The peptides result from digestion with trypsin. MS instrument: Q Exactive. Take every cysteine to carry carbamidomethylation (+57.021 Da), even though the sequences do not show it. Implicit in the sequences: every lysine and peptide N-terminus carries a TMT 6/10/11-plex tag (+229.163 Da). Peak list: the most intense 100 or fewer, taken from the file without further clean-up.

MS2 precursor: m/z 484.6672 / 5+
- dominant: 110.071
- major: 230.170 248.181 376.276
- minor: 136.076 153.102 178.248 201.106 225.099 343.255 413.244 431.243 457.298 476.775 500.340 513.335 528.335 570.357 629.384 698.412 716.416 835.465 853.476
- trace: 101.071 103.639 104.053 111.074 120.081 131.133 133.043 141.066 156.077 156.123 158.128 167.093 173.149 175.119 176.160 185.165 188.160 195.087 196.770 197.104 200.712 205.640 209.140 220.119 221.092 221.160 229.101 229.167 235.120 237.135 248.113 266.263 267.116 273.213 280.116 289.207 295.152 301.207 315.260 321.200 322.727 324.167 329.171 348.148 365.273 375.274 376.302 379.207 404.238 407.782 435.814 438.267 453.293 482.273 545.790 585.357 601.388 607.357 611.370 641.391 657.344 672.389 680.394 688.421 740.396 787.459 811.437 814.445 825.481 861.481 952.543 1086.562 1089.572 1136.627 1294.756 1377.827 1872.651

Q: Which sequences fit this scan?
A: INATSHVIQHPMYGAGHK
Probability correct: 99%

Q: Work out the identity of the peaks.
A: 101.071 (imm Q); 104.053 (imm M); 110.071 (imm H); 111.074 (imm H 13C); 131.133 (reporter ion); 136.076 (imm Y); 167.093 (internal-GH-CO); 195.087 (internal-GH); 197.104 (internal-SH-CO); 201.106 (internal-PM-CO); 209.140 (internal-HV-CO); 221.092 (internal-YG); 225.099 (internal-SH); 229.101 (internal-PM); 230.170 (whole tag); 235.120 (internal-HP); 237.135 (internal-HV); 315.260 (a1); 321.200 (y4++); 324.167 (internal-SHV); 343.255 (b1); 376.276 (y1); 379.207 (internal-IQH); 431.243 (y6++); 457.298 (b2); 476.775 (b7++); 500.340 (a3); 513.335 (y2); 528.335 (b3); 570.357 (y3); 601.388 (a4); 611.370 (b4-H2O); 629.384 (b4); 641.391 (y4); 688.421 (a5); 698.412 (y5); 716.416 (b5); 825.481 (a6); 835.465 (b6-H2O); 853.476 (b6); 861.481 (y6); 952.543 (b7); 1089.572 (y8)

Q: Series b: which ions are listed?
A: b1, b2, b3, b4, b5, b6 and b7.

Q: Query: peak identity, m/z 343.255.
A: The ion at m/z 343.255 is b1, corresponding to the first residue (I), charge 1+.

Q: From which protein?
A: Dual E2 ubiquitin-conjugating enzyme/E3 ubiquitin-protein ligase BIRC6 (BIRC6, Q9NR09), residues 3837 to 3854.